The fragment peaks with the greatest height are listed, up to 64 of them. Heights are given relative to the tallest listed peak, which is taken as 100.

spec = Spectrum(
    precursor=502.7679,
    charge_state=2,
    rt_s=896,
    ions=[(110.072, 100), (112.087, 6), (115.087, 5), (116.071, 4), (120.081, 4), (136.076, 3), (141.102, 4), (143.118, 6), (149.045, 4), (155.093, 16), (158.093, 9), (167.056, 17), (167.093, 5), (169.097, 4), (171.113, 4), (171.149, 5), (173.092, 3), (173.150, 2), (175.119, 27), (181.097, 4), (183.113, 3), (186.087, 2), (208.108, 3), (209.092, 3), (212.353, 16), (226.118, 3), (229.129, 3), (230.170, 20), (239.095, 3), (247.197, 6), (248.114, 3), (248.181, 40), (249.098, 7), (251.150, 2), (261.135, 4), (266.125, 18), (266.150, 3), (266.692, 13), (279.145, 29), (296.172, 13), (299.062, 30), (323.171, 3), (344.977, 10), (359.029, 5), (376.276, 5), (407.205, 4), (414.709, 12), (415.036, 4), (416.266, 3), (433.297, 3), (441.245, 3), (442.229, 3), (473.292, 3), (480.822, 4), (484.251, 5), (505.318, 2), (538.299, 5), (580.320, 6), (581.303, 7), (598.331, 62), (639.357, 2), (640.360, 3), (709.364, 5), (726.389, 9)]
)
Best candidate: (ac)-VHQPPAGTR
Match confidence: very likely
Matched intensity: 50%
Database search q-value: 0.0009
Residues whose order the peaks leave open: V1-H2, P4-T8
Explained peaks: 110.072 = Imm-H, 112.087 = Imm-R-NH3, 141.102 = int PA-CO, 158.093 = y1-NH3, 169.097 = int PA, 175.119 = y1, 226.118 = int QP, 251.150 = a2, 261.135 = b2-H2O, 266.125 = int HQ, 266.150 = int PPA, 279.145 = b2, 323.171 = int QPP, 407.205 = b3, 484.251 = y5-NH3, 580.320 = y6-H2O, 581.303 = y6-NH3, 598.331 = y6, 709.364 = y7-NH3, 726.389 = y7

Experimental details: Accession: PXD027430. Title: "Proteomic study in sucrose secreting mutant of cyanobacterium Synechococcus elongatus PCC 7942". The sample material stems from Synechococcus elongatus PCC 7942 = FACHB-805. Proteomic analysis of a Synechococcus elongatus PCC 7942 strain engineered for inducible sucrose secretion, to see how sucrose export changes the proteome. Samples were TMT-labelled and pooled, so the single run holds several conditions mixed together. Protein pellets digested with trypsin in ammonium bicarbonate/trifluoroethanol after TCEP/iodoacetamide; C18 StageTip cleanup; TMT labelling, pooled, SepPak cleanup; nanoLC C18 125 min gradient; Q Exactive HF-X, top-10 HCD. Recorded for this sample: strain: PCC 7942. Proteolysis was carried out with trypsin.